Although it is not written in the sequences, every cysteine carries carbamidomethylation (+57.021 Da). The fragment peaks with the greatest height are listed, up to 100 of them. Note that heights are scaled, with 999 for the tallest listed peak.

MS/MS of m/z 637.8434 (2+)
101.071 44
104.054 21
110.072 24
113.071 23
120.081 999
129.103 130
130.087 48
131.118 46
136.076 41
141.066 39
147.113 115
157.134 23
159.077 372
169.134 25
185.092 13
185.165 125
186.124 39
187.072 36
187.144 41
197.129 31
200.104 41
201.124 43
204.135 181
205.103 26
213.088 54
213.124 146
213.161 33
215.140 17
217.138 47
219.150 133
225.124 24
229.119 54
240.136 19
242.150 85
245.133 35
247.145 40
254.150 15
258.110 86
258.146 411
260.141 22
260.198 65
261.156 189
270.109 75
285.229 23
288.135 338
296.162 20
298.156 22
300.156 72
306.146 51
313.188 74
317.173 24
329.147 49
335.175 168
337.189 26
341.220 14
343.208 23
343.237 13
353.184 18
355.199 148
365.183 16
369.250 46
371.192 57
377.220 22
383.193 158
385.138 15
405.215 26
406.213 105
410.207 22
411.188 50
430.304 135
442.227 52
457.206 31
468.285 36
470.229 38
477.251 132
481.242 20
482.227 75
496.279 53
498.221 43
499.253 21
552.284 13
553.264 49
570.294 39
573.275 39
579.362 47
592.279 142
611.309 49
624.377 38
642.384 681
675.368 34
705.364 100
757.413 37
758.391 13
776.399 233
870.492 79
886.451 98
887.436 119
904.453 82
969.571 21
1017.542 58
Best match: SAVIQAIDAAMGK
Confidence: confident
Close rivals: none found
Calculated monoisotopic mass: 1273.6700 Da
Explained intensity: 36%
Backbone bonds with an ion: 11 of 12
Source protein: Pyrroline-5-carboxylate reductase (proC, A0AAF1DBA4)
Protein positions: 255-267
Order taken from the database: S1-A2
Peaks accounted for: 101.071 -> imm(Q), 104.054 -> imm(M), 129.103 -> y1-H2O, 130.087 -> y1-NH3, 141.066 -> b2-H2O, 147.113 -> y1, 159.077 -> b2, 186.124 -> y2-H2O, 204.135 -> y2, 240.136 -> b3-H2O, 258.110 -> int DAA, 258.146 -> b3, 300.156 -> int AID, 313.188 -> int IQA, 335.175 -> y3, 341.220 -> int VIQ, 353.184 -> y7 2+, 371.192 -> int AIDA, 406.213 -> y4, 477.251 -> y5, 592.279 -> y6, 705.364 -> y7, 758.391 -> y8-H2O, 776.399 -> y8, 886.451 -> y9-H2O, 887.436 -> y9-NH3, 904.453 -> y9, 1017.542 -> y10

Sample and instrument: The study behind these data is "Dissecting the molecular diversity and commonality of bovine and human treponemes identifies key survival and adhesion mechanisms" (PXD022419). Experimental condition: material: cell pellet. The peptides come from proteins digested with trypsin. What were the spectra measured on? Q Exactive.